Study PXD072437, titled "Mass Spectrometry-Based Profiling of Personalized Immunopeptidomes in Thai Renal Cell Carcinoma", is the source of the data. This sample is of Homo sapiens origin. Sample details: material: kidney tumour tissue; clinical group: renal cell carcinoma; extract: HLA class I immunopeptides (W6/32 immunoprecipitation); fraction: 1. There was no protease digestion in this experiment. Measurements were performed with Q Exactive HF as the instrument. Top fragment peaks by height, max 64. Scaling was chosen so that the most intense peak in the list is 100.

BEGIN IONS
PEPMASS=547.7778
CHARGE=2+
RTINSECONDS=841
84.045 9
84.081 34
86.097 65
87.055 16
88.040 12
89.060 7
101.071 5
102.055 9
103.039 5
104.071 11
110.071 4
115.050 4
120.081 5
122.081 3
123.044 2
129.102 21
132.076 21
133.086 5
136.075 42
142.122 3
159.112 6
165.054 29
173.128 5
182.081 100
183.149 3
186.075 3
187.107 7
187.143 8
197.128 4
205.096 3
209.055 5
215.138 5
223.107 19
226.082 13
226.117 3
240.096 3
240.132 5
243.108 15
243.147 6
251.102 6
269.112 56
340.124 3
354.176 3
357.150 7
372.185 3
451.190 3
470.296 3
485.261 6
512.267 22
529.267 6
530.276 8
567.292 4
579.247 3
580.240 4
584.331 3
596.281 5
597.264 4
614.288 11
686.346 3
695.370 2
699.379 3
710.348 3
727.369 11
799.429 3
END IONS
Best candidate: NQNKELVSY
Probability correct: 99%
Modifications: none
Mass error: +0.6 ppm
Matched intensity: 62%
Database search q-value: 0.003
Precursor neutral mass: 1093.541 Da
Stretches of unproven order: N1-Q2, K4-E5
Fragment ions: 84.05 (imm. E-18); 84.08 (imm. K-17); 86.10 (imm. L/I); 87.06 (a(1)); 101.07 (imm. Q); 102.06 (imm. E); 136.08 (imm. Y); 159.11 (int(VS-28)); 182.08 (y(1)); 187.11 (int(VS)); 226.08 (b(2)-17); 243.11 (b(2)); 251.10 (y(2)-18); 269.11 (y(2)); 340.12 (b(3)-17); 354.18 (int(NKE-18)); 357.15 (b(3)); 372.19 (int(NKE)); 470.30 (int(KELV)); 596.28 (b(5)-18); 597.26 (b(5)-17); 614.29 (b(5)); 699.38 (a(6)); 710.35 (b(6)-17); 727.37 (b(6))